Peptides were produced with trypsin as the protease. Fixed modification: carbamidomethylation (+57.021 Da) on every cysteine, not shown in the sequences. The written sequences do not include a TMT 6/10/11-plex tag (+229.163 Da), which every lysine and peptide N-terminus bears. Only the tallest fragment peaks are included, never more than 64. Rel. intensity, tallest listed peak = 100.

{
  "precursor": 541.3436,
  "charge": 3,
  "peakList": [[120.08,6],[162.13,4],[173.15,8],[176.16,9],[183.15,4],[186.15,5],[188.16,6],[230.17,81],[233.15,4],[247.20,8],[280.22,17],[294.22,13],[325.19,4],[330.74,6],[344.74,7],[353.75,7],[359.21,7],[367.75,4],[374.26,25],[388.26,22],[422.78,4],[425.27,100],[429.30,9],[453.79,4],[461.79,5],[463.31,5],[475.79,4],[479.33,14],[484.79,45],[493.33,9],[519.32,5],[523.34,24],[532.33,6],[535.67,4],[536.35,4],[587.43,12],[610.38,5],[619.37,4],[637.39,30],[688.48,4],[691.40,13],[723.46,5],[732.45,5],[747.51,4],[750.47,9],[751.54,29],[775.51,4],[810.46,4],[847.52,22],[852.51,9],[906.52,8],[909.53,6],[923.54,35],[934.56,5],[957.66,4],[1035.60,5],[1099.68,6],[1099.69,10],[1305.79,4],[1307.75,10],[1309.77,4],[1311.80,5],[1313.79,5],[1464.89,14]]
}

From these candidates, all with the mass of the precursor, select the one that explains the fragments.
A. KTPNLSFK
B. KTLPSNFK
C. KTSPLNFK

Result: C, KTSPLNFK.

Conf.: good, 90%
Assignments: cleaved tag = 230.17; y3 = 637.39; y2 = 523.34; y5 = 847.52; b3^2 = 388.26; b1^2 = 294.22; b1 = 587.43; b6 = 1099.69; y4 = 750.47; b5^2 = 493.33; b2^2 = 344.74; imm(F) = 120.08; y7 = 1035.60; y6 = 934.56; internal-PLN = 325.19; b2 = 688.48; b3 = 775.51; a3 = 747.51; p-17^3 = 535.67